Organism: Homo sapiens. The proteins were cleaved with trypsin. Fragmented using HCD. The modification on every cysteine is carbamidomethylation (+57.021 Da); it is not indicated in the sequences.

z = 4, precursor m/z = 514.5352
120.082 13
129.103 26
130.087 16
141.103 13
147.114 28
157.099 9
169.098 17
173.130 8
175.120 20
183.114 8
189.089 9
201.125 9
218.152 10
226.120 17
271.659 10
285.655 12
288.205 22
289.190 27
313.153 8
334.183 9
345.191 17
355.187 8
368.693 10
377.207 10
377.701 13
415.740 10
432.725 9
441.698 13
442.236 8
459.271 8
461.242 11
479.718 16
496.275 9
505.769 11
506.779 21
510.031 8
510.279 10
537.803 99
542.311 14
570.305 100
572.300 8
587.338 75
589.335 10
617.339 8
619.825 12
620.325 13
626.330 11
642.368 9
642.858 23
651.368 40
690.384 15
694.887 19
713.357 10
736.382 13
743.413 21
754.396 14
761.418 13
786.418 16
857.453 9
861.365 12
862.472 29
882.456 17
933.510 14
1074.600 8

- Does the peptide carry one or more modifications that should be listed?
  None.

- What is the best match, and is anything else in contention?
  {"STRPQPSQVGSSRGQKNLK": "99%"}

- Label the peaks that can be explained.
  147.114 (y1), 1074.600 (y10), 537.803 (y10++), 587.338 (y11++), 651.368 (y12++), 694.887 (y13++), 743.413 (y14++), 189.089 (b2), 345.191 (b3), 442.236 (b4), 570.305 (b5), 285.655 (b5++), 334.183 (b6++), 754.396 (b7), 377.701 (b7++), 882.456 (b8), 713.357 (b14++), 129.103 (y1-H2O), 130.087 (y1-NH3), 642.368 (y12-H2O++), 642.858 (y12-NH3++), 736.382 (b7-H2O), 368.693 (b7-H2O++), 432.725 (b8-H2O++), 510.031 (precursor-H2O++++), 510.279 (precursor-NH3++++), 157.099 (internal VG), 226.120 (internal PQ), 313.153 (internal QPS)